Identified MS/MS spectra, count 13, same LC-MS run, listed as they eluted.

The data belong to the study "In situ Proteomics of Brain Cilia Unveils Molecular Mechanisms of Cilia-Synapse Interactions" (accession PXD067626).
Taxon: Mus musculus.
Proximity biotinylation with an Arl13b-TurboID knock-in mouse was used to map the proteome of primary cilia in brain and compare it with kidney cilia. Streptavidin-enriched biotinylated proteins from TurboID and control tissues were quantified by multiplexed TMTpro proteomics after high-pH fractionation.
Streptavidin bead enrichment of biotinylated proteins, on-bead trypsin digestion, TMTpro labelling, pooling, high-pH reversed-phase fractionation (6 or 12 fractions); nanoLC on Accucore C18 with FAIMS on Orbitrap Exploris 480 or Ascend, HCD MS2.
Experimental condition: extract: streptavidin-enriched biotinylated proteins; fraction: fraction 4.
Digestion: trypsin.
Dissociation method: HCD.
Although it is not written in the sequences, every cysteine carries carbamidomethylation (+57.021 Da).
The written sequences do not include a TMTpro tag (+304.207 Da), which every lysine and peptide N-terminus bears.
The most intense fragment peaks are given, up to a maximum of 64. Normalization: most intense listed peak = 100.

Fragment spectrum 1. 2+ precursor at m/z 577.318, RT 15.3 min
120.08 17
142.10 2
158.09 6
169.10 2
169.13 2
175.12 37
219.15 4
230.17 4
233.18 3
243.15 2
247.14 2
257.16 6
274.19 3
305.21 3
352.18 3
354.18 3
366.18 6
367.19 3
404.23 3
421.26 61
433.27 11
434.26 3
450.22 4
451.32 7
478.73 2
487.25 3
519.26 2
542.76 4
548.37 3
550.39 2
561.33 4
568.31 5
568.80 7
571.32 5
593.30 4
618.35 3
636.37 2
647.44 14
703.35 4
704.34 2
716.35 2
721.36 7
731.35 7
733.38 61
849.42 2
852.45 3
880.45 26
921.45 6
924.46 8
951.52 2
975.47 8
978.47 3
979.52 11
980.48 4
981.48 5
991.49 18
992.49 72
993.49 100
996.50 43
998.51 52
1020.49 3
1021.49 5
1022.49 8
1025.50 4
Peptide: QQGDFVR, probability 99%
Chemical formula: C44[13C]7H81N13[15N]2O15 | Theoretical neutral mass: 1152.6212 Da | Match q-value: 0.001
Assignments:
y1 +R 175.12
y2 +V 274.19
y3 +F 421.26
y5 +GD 593.30
y6 +Q 721.36
b1 +Q 433.27
b2 +Q 561.33
b3 +G 618.35
b4 +D 733.38
b5 +F 880.45
b6 +V 979.52
y1-NH3 158.09
y2-NH3 257.16
y3-NH3 404.23
y4-NH3 519.26
y6-H2O 703.35
y6-NH3 704.34
y6-H2O^2+ 352.18
b4-NH3 716.35
a5 852.45
a6 951.52
prec-H2O^2+ 568.31
prec-NH3^2+ 568.80
F immonium 120.08
cleaved tag 305.21

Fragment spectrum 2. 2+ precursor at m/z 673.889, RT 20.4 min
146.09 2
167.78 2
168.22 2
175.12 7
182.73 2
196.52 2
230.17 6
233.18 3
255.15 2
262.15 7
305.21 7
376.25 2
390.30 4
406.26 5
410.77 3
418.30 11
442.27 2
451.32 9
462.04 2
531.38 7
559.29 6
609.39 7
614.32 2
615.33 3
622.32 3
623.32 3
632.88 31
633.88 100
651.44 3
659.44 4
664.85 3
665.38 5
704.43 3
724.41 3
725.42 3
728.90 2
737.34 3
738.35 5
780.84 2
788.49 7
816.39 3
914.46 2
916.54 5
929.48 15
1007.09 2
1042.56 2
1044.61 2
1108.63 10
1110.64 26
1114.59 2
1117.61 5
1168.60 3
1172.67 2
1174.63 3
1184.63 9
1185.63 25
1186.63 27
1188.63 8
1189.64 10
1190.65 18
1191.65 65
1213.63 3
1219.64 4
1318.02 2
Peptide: IIQEQQQR, probability 90%
Chemical formula: C51[13C]7H100N16[15N]2O18 | Theoretical neutral mass: 1345.7639 Da | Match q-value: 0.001
Assignments:
y1 +R 175.12
y4 +QQQ 559.29
y6 +QE 816.39
y7 +I 929.48
b1 +I 418.30
b2 +I 531.38
b3 +Q 659.44
b4 +E 788.49
b5 +Q 916.54
b6 +Q 1044.61
b7 +Q 1172.67
a1 390.30
prec-NH3^2+ 665.38
cleaved tag 305.21

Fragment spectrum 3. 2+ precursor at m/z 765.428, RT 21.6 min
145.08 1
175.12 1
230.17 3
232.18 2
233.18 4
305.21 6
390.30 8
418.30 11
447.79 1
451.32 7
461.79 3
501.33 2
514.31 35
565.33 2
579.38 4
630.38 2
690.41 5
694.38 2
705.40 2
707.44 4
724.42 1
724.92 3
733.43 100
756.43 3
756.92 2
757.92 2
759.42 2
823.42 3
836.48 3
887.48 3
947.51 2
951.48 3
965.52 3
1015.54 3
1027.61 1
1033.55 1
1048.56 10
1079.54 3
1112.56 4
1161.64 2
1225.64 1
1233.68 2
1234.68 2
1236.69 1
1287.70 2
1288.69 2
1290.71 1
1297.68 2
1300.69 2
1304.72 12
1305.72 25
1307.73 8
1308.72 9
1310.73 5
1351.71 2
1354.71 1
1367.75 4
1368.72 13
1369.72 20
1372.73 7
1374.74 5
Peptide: IM[+15.9949]EEQQK, probability 99%
Chemical formula: C53[13C]14H114N12[15N]4O21S | Theoretical neutral mass: 1528.8416 Da | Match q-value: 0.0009
Assignments:
y1 +K 451.32
y2 +Q 579.38
y3 +Q 707.44
y4 +E 836.48
y5 +E 965.52
y6 +M[+15.9949] 1112.56
b1 +I 418.30
b2 +M[+15.9949] 565.33
b3 +E 694.38
b4 +E 823.42
b5 +Q 951.48
b6 +Q 1079.54
y3-NH3 690.41
y5-H2O 947.51
y6-CH4SO 1048.56
b2-CH4SO 501.33
b3-CH4SO 630.38
b4-CH4SO 759.42
b5-CH4SO 887.48
b6-CH4SO 1015.54
a1 390.30
prec-CH4SO^2+ 733.43
prec-H2O^2+ 756.43
prec-NH3^2+ 756.92
cleaved tag 305.21

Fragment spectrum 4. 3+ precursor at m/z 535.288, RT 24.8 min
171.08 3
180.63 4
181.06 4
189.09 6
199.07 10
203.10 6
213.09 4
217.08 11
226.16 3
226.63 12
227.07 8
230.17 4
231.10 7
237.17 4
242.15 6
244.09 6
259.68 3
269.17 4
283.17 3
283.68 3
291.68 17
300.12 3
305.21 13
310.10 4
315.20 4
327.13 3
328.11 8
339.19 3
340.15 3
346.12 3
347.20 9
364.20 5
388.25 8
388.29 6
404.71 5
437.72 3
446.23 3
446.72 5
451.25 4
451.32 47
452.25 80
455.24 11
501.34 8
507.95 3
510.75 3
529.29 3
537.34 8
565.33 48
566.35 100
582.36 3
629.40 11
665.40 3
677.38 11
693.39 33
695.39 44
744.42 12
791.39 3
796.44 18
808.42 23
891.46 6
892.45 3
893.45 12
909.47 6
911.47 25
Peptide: M[+15.9949]LQDTEDK, probability 99%
Chemical formula: C55[13C]14H116N12[15N]4O24S | Theoretical neutral mass: 1602.8420 Da | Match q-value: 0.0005
Assignments:
y1 +K 451.32
y1^2+ 226.16
y2 +D 566.35
y2^2+ 283.68
y3 +E 695.39
y4 +T 796.44
y5 +D 911.47
b1 +M[+15.9949] 452.25
b2 +L 565.33
b3 +Q 693.39
b4 +D 808.42
b5 +T 909.47
y3-H2O 677.38
y3-H2O^2+ 339.19
y5-H2O 893.45
b2-CH4SO 501.34
b3-CH4SO 629.40
b4-CH4SO 744.42
b4-NH3 791.39
b5-H2O 891.46
b5-NH3 892.45
a2 537.34
a3 665.40
prec-H2O^3+ 529.29
int DT-CO 189.09
int DT-H2O 199.07
int TE-CO 203.10
int TE-H2O 213.09
int DT 217.08
int TE 231.10
int LQ 242.15
int QD 244.09
int DTE-H2O 328.11
int DTE 346.12
cleaved tag 305.21

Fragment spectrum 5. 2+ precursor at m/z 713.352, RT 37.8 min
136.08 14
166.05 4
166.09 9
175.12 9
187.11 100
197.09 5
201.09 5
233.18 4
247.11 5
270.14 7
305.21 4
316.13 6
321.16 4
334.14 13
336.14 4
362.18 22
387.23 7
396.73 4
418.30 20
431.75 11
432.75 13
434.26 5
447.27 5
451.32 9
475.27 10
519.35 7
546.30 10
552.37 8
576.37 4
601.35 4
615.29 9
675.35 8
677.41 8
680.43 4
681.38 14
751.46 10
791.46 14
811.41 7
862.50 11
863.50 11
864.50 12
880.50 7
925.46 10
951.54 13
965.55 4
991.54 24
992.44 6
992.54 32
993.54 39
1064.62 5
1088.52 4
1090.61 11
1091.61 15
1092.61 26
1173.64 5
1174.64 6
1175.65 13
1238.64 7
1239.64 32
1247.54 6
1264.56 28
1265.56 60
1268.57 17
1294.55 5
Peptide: ETFENYYR, probability 90%
Chemical formula: C59[13C]7H93N13[15N]2O20 | Theoretical neutral mass: 1424.6897 Da | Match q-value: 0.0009
Assignments:
y1 +R 175.12
y4 +NYY 615.29
y7 +TFE 992.44
b1 +E 434.26
b4 +TFE 811.41
b5 +N 925.46
b6 +Y 1088.52
y2-NH3 321.16
Y immonium 136.08
cleaved tag 305.21

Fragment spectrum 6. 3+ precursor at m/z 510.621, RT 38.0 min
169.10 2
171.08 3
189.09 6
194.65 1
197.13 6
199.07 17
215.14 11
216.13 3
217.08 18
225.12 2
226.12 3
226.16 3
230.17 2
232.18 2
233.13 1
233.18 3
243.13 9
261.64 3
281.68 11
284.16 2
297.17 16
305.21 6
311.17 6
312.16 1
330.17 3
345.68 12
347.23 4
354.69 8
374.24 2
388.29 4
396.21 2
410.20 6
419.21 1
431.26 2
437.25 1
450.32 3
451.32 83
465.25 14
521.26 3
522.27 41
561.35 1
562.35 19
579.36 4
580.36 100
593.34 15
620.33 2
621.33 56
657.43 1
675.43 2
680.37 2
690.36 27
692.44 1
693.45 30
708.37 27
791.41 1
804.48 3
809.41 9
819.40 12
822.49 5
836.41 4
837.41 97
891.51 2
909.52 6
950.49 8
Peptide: CGVSELEK, probability 99%
Chemical formula: C53[13C]14H114N12[15N]4O21S | Theoretical neutral mass: 1528.8416 Da | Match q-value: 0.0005
Assignments:
y1 +K 451.32
y1^2+ 226.16
y2 +E 580.36
y3 +L 693.45
y3^2+ 347.23
y4 +E 822.49
y5 +S 909.52
b1 +C 465.25
b2 +G 522.27
b3 +V 621.33
b4 +S 708.37
b5 +E 837.41
b6 +L 950.49
y2-H2O 562.35
y2-H2O^2+ 281.68
y3-H2O 675.43
y4-H2O 804.48
y5-H2O 891.51
b4-H2O 690.36
b5-H2O 819.40
a1 437.25
a3 593.34
a4 680.37
a5 809.41
int SE-CO 189.09
int SE-H2O 199.07
int EL-CO 215.14
int SE 217.08
int EL-H2O 225.12
int EL 243.13
int SEL-H2O 312.16
int SEL 330.17
cleaved tag 305.21

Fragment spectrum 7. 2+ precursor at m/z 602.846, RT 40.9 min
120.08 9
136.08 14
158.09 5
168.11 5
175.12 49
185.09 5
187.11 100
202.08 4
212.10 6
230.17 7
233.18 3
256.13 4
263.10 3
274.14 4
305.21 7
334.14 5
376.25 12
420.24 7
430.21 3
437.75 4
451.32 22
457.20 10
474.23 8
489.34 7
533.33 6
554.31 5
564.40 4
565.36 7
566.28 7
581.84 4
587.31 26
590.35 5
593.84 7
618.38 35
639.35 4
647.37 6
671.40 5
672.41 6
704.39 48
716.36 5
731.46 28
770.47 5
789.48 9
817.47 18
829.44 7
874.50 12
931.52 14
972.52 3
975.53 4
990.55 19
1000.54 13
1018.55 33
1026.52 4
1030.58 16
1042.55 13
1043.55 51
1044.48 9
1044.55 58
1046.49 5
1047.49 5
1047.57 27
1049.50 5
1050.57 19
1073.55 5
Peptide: ALELPSDR, probability 98%
Chemical formula: C46[13C]7H90N12[15N]2O17 | Theoretical neutral mass: 1203.6784 Da | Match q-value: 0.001
Assignments:
y1 +R 175.12
y4 +PSD 474.23
y5 +L 587.31
y6 +E 716.36
y7 +L 829.44
b1 +A 376.25
b2 +L 489.34
b3 +E 618.38
b4 +L 731.46
b7 +PSD 1030.58
y1-NH3 158.09
y4-NH3 457.20
prec-H2O^2+ 593.84
cleaved tag 305.21

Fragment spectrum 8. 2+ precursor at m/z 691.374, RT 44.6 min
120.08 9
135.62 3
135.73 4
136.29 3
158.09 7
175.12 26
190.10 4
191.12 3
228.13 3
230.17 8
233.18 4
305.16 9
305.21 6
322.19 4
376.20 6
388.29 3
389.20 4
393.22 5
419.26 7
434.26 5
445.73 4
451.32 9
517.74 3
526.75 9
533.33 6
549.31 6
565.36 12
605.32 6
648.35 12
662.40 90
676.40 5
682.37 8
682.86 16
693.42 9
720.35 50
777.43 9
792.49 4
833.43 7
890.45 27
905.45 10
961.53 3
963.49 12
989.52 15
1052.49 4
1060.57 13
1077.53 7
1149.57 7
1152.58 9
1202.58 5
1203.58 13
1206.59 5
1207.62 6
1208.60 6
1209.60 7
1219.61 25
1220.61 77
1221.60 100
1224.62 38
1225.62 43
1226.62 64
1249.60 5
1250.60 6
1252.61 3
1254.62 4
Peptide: NGEDLGVAFR, probability 99%
Chemical formula: C54[13C]7H97N15[15N]2O19 | Theoretical neutral mass: 1380.7322 Da | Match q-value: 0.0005
Assignments:
y1 +R 175.12
y2 +F 322.19
y3 +A 393.22
y5 +GV 549.31
y6 +L 662.40
y7 +D 777.43
y9 +GE 963.49
b1 +N 419.26
b3 +GE 605.32
b4 +D 720.35
b5 +L 833.43
b6 +G 890.45
b7 +V 989.52
b8 +A 1060.57
y1-NH3 158.09
y2-NH3 305.16
y3-NH3 376.20
a7 961.53
prec-H2O^2+ 682.37
prec-NH3^2+ 682.86
int GVA 228.13
F immonium 120.08
cleaved tag 305.21

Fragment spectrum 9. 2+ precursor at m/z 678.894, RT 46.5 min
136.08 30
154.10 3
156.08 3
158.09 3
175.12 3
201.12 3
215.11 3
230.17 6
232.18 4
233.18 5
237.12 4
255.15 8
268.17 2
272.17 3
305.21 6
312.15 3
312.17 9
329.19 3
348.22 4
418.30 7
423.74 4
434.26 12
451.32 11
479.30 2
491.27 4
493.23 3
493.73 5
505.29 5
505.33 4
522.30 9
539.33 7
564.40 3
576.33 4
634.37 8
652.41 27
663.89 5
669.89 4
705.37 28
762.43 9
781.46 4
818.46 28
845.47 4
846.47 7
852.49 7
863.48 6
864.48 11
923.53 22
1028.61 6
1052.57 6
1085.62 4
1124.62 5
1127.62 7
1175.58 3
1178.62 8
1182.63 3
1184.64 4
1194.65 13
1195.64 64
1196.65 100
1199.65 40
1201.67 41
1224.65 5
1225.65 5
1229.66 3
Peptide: EAAELPLGPR, probability 99%
Chemical formula: C54[13C]7H102N14[15N]2O18 | Theoretical neutral mass: 1355.7734 Da | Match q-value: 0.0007
Assignments:
y1 +R 175.12
y2 +P 272.17
y3 +G 329.19
y5 +PL 539.33
y6 +L 652.41
y7 +E 781.46
y8 +A 852.49
y9 +A 923.53
b1 +E 434.26
b2 +A 505.29
b3 +A 576.33
b4 +E 705.37
b5 +L 818.46
b7 +PL 1028.61
b8 +G 1085.62
y1-NH3 158.09
y2-NH3 255.15
y3-NH3 312.17
y5-NH3 522.30
prec-H2O^2+ 669.89
int PLG 268.17
cleaved tag 305.21

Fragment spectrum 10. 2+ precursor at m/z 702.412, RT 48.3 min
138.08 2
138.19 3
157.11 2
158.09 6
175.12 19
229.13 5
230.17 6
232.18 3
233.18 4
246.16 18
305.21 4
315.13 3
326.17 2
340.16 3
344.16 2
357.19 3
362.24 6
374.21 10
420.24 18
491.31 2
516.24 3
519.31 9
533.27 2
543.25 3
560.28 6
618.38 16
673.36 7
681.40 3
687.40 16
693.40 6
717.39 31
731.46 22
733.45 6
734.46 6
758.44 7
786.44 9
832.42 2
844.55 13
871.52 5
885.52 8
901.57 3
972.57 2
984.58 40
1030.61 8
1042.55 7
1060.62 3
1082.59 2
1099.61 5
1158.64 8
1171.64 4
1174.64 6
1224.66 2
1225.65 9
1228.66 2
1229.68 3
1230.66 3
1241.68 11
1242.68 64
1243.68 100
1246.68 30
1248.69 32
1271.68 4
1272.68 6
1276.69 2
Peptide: DVVLIGEQAR, probability 99%
Chemical formula: C55[13C]7H107N15[15N]2O19 | Theoretical neutral mass: 1402.8105 Da | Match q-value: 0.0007
Assignments:
y1 +R 175.12
y2 +A 246.16
y3 +Q 374.21
y5 +GE 560.28
y6 +I 673.36
y7 +L 786.44
y8 +V 885.52
y9 +V 984.58
b1 +D 420.24
b2 +V 519.31
b3 +V 618.38
b4 +L 731.46
b5 +I 844.55
b6 +G 901.57
b7 +E 1030.61
y1-H2O 157.11
y1-NH3 158.09
y2-NH3 229.13
y3-NH3 357.19
y5-NH3 543.25
a2 491.31
int GEQ 315.13
cleaved tag 305.21
Probable co-eluting peptide: GPIDAITGEAR, 2+, precursor 702.39. Ions: y5 533.27, b4 687.40, y7 717.39, b5 758.44, y8 832.42, b6 871.52, b7 972.57, y10 1042.55, b9 1158.64

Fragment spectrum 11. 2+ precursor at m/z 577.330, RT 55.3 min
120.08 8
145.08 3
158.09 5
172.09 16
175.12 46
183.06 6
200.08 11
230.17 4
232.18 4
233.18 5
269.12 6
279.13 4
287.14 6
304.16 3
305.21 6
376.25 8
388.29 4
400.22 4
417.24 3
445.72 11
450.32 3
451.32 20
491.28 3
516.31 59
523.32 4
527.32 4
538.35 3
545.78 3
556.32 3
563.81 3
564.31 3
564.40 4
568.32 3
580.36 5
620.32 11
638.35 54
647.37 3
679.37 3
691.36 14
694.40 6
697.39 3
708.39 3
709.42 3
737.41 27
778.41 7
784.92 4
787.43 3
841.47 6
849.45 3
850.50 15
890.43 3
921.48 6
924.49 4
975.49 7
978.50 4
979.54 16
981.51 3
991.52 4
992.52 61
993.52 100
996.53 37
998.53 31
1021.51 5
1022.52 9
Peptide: AFDVLER, probability 99%
Chemical formula: C46[13C]7H85N11[15N]2O15 | Theoretical neutral mass: 1152.6464 Da | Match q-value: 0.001
Assignments:
y1 +R 175.12
y2 +E 304.16
y3 +L 417.24
y4 +V 516.31
y6 +FD 778.41
b1 +A 376.25
b2 +F 523.32
b3 +D 638.35
b4 +V 737.41
b5 +L 850.50
b6 +E 979.54
y1-NH3 158.09
y2-NH3 287.14
y3-NH3 400.22
a4 709.42
prec-H2O^2+ 568.32
F immonium 120.08
cleaved tag 305.21

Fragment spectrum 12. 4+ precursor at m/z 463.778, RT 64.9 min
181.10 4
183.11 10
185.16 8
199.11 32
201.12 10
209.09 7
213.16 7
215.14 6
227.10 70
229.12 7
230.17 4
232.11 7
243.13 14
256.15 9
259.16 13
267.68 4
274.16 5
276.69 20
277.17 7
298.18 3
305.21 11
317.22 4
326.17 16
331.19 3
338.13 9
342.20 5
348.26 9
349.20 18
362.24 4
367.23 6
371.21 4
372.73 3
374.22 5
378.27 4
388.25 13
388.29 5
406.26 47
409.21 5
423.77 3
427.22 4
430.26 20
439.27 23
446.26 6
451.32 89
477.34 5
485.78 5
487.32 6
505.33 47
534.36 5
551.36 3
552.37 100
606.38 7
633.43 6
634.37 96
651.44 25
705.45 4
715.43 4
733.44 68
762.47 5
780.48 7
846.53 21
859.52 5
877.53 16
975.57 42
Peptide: TVEVLEPEVTK, probability 99%
Chemical formula: C71[13C]14H144N14[15N]4O26 | Theoretical neutral mass: 1851.0850 Da | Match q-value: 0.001
Assignments:
y1 +K 451.32
y2 +T 552.37
y2^2+ 276.69
y3 +V 651.44
y4 +E 780.48
y5 +P 877.53
y5^2+ 439.27
b1 +T 406.26
b2 +V 505.33
b3 +E 634.37
b4 +V 733.44
b5 +L 846.53
b6 +E 975.57
y2-H2O 534.36
y2-H2O^2+ 267.68
y3-H2O 633.43
y3-H2O^2+ 317.22
y4-H2O 762.47
y5-H2O 859.52
y5-H2O^2+ 430.26
b2-H2O 487.32
b4-H2O 715.43
a1 378.27
a2 477.34
a3 606.38
a4 705.45
int VT-H2O 183.11
int VL-CO 185.16
int EP-CO 199.11
int VT 201.12
int EP-H2O 209.09
int VL 213.16
int LE-CO 215.14
int EP 227.10
int VE 229.12
int LE 243.13
int PEV 326.17
int EVL 342.20
int PEVT 427.22
cleaved tag 305.21

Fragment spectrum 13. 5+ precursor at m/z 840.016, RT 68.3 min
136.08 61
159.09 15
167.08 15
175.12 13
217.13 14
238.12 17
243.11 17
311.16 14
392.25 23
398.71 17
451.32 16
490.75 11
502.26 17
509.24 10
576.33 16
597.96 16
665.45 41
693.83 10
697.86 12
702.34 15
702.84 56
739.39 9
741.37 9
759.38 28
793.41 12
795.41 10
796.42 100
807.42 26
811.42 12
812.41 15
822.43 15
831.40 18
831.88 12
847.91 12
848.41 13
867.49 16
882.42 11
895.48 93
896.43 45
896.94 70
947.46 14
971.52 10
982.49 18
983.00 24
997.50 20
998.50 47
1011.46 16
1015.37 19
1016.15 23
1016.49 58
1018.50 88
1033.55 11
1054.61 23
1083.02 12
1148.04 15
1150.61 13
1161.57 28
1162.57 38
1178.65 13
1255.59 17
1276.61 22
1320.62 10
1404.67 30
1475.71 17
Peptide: SPSYGVPSAPPTLEGSAEEPFPGGGEGPRPGPSSEQLNR, probability 90%
Chemical formula: C176[13C]7H280N48[15N]2O63 | Theoretical neutral mass: 4195.0419 Da | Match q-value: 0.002
Assignments:
y1 +R 175.12
y13^2+ 697.86
y17^2+ 847.91
y18^3+ +P 597.96
y20^2+ +PF 1018.50
y21^2+ +E 1083.02
y30^3+ 1016.15
b1 +S 392.25
b3 +PS 576.33
b4 +Y 739.39
b5 +G 796.42
b6 +V 895.48
b9 +PSA 1150.61
a6 867.49
Y immonium 136.08
y17^2+ M+1 848.41
y30^3+ M+1 1016.49